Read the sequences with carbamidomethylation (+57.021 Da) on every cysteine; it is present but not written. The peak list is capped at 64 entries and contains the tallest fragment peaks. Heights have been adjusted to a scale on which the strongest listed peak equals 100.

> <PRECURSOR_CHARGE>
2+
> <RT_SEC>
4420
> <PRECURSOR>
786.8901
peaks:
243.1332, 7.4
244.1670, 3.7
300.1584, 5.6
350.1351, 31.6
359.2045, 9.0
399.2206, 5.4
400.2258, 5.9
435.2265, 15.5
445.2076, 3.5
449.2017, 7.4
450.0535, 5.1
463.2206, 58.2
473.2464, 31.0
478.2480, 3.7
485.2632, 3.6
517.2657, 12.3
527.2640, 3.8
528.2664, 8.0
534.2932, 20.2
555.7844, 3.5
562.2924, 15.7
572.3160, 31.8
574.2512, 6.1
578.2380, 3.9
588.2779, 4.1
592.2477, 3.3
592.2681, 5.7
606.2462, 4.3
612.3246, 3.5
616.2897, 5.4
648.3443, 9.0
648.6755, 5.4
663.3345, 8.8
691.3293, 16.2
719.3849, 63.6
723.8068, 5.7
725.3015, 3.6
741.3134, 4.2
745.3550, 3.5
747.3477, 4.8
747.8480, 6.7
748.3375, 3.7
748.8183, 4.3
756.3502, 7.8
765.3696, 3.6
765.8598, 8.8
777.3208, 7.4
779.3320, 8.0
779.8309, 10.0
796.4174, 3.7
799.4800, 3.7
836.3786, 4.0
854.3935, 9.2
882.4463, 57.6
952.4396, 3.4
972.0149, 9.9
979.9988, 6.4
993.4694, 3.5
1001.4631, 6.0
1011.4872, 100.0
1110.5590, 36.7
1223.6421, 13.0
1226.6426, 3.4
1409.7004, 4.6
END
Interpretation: YGELVEYFVNPSR - very high
Modifications: none; Chemical formula: C73H105N17O22; Precursor mass error: +2.3 ppm; Intensity explained: 71%; Bond coverage: 9 of 12; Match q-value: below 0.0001; Observed mass: 1571.766 Da; Residues whose order the peaks leave open: G2-E3, P11-R13
Peak assignments: internal EL = 243.13, internal GEL = 300.16, b3 = 350.14, y3 = 359.20, a4 = 435.23, b4-H2O = 445.21, b4 = 463.22, y4 = 473.25, a5 = 534.29, y9 2+ = 555.78, b5 = 562.29, y5 = 572.32, y10 2+ = 612.32, a6 = 663.33, b6 = 691.33, y6 = 719.38, b7-H2O = 836.38, b7 = 854.39, y7 = 882.45, b8 = 1001.46, y8 = 1011.49, y9 = 1110.56, y10 = 1223.64, y12 = 1409.70

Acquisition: The sample was obtained from Adineta vaga. The sample: material: whole animal soluble protein extract. Digest: trypsin. Tandem mass spectra were obtained on timsTOF Pro.